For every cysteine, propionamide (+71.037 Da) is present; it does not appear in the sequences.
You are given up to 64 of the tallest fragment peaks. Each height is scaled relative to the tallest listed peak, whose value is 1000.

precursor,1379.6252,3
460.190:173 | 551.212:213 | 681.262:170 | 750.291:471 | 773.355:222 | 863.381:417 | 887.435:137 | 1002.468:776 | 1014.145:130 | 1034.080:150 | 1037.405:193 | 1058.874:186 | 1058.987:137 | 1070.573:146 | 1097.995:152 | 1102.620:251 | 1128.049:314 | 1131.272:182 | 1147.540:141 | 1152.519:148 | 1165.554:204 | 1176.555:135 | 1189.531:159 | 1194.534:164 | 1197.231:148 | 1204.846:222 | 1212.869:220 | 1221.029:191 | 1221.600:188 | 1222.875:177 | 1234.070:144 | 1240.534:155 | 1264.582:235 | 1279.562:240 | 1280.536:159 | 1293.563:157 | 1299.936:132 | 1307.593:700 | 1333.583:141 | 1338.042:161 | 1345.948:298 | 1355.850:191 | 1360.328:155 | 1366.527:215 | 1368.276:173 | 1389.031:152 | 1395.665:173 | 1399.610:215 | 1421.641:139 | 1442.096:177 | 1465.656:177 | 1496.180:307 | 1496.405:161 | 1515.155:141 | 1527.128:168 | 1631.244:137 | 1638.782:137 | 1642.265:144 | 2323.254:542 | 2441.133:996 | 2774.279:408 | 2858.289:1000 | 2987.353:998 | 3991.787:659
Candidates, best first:
1) ADDTFEALCIEPFSSPPELPDVM[+15.9949]KPQDSGSSANEQAVQ [0.60]
Measured neutral mass: 4135.854 Da
Peak identities:
* 773.355 = y(15)++
* 1002.468 = y(19)++
* 1058.987 = y(20)++
* 1307.593 = y(25)++
* 2858.289 = y(27)+
* 2987.353 = y(28)+
* 750.291 = b(7)+
* 863.381 = b(8)+
* 1037.405 = b(9)+
* 1279.562 = b(11)+
* 1399.610 = y(14)-H2O+

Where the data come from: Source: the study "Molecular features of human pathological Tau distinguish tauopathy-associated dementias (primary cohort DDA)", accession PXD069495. Source species: Homo sapiens. Recorded for this sample: material: cerebral cortex; clinical group: chronic traumatic encephalopathy; extract: sarkosyl-insoluble fraction. The peptides result from digestion with trypsin. The instrument in this experiment was timsTOF Pro.